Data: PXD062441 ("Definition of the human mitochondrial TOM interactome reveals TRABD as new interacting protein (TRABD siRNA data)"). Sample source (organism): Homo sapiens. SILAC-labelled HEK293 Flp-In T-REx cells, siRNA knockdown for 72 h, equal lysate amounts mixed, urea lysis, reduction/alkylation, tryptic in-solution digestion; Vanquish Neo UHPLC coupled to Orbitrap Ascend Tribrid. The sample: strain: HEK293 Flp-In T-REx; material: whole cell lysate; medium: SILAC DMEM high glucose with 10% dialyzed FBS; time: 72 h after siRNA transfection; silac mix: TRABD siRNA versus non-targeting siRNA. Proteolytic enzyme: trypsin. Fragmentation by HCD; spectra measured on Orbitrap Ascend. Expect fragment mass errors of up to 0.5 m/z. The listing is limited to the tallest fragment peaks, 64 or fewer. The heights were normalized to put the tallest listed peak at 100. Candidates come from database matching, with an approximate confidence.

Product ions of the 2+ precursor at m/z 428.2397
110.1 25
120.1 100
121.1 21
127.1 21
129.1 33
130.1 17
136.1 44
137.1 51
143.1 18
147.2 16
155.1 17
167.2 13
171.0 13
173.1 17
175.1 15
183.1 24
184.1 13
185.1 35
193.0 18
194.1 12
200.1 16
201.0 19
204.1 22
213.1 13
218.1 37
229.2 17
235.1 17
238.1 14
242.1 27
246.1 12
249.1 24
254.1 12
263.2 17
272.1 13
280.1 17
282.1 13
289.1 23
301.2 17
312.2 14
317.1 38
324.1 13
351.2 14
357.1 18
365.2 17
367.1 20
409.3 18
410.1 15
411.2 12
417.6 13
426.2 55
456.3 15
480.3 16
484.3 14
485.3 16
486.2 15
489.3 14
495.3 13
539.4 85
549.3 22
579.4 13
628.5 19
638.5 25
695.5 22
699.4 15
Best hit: C[Carbamidomethyl]GVLGALR[Label:13C(6)15N(4)]
Estimated confidence: 0.99
Mods: carbamidomethylation on C1 and a heavy SILAC label on R8 | Monoisotopic mass: 854.4672 Da | Matched intensity: 25% | Bonds covered: 5 of 7 | Protein: Protein THEM6 (THEM6, Q8WUY1) | Location: 85-92 | Organism: Homo sapiens | Measured neutral mass: 854.465 Da | Stretches of unproven order: G5-L7
Peak labels:
* 539.4 = y5
* 426.2 = y4
* 317.1 = b3
* 218.1 = b2
* 185.1 = y1
* 638.5 = y6
* 289.1 = a3
* 695.5 = y7
* 200.1 = b2-H2O
* 351.2 = y3-H2O